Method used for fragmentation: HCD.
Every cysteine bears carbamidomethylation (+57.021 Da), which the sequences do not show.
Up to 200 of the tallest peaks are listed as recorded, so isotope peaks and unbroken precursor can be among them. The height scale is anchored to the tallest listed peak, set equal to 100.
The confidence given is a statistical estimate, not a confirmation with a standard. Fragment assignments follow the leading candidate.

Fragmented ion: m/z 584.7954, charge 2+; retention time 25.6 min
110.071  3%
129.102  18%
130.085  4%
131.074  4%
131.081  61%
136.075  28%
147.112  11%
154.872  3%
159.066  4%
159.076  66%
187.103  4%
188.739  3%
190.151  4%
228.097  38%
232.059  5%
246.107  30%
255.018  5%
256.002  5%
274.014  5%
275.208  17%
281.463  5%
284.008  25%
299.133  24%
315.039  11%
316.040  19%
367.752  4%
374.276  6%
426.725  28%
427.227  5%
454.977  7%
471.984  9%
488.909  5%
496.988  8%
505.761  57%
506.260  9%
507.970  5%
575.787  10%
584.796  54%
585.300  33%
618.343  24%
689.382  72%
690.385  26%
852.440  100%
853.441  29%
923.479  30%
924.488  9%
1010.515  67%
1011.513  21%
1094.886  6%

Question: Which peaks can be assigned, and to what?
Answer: 129.10 -> y1-H2O+ | 130.09 -> y1-NH3+ | 131.08 -> a2+ | 136.08 -> immonium Y | 147.11 -> y1+ | 159.08 -> b2+ | 228.10 -> b3-H2O+ | 246.11 -> b3+ | 275.21 -> y2+ | 299.13 -> b4-H2O+ | 374.28 -> y3+ | 426.73 -> y7++ | 427.23 -> y7++ 13C | 505.76 -> y9++ | 506.26 -> y9++ 13C | 575.79 -> prec-H2O++ | 584.80 -> prec++ | 585.30 -> prec++ 13C | 618.34 -> y5+ | 689.38 -> y6+ | 690.39 -> y6+ 13C | 852.44 -> y7+ | 853.44 -> y7+ 13C | 923.48 -> y8+ | 924.49 -> y8+ 13C | 1010.52 -> y9+ | 1011.51 -> y9+ 13C

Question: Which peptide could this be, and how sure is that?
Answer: SASAYADEVKK
Match probability: 0.99
Also possible: n/a

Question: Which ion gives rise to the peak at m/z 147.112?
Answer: The ion observed at m/z 147.112 is y1+. It represents the last residue (K), charge 1+.

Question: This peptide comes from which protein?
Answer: Ethanolamine-phosphate phospho-lyase (ETNPPL, Q8TBG4), residues 185 to 195.